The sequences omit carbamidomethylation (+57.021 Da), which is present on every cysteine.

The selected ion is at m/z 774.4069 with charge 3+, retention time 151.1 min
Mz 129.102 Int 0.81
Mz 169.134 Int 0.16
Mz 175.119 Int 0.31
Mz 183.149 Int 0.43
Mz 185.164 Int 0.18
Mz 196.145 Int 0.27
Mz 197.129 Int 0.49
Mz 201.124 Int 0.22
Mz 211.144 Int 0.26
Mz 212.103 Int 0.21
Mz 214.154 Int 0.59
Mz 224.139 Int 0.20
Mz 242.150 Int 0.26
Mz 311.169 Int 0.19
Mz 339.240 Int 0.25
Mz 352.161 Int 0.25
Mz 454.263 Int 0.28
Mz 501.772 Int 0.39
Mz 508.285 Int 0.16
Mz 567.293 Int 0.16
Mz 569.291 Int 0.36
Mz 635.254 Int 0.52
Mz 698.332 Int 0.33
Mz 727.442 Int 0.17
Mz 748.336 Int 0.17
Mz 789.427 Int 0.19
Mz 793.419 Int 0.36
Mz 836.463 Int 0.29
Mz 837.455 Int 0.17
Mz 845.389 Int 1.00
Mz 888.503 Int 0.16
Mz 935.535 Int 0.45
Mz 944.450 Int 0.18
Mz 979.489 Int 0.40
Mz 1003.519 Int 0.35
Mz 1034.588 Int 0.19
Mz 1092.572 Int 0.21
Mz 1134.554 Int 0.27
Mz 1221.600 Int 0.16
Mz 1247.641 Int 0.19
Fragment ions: y5 = 635.254, y6 = 748.336, y7 = 845.389, y8 = 944.450, b2 = 242.150, b2-18 = 224.139, b7-17 = 789.427, b9-17 = 1003.519, b9-18^2 = 501.772, b10-17 = 1134.554, b10-18^2 = 567.293, b11-17 = 1247.641, a2 = 214.154, internal PLK = 339.240, internal HVD = 352.161, internal PLKD = 454.263, internal PLKDD = 569.291, internal PLKDDE = 698.332
Best candidate: QLINTVHVDMLIVPLKDDEE
Conf.: 90%
PTMs: none | Chemical formula: C102H169N25O34S | Calculated monoisotopic mass: 2320.1984 Da | Bond coverage: 5 of 19 | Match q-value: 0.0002 | Species: Proteus mirabilis | Measured neutral mass: 2320.199 Da | Order taken from the database: Q1-L2, I3-I12, K16-E20
Probable second peptide in the scan: GATVELADGVEGYLR, 2+, precursor 775.40. Ions: y1 = 175.119, y4 = 508.285, y7 = 793.419, y9 = 979.489, y10 = 1092.572

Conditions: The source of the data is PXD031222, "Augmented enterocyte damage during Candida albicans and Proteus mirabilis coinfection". Species in the dataset: Candida albicans and Proteus mirabilis HI4320. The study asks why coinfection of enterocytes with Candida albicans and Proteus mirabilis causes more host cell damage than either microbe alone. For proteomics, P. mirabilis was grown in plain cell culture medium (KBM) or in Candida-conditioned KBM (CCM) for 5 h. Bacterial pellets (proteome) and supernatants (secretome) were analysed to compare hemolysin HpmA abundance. The sample: strain: HI4320; medium: KBM cell culture medium; treatment: none (unconditioned medium); time: 5 h. Protein digestion was performed with trypsin. Data were collected on Q Exactive HF.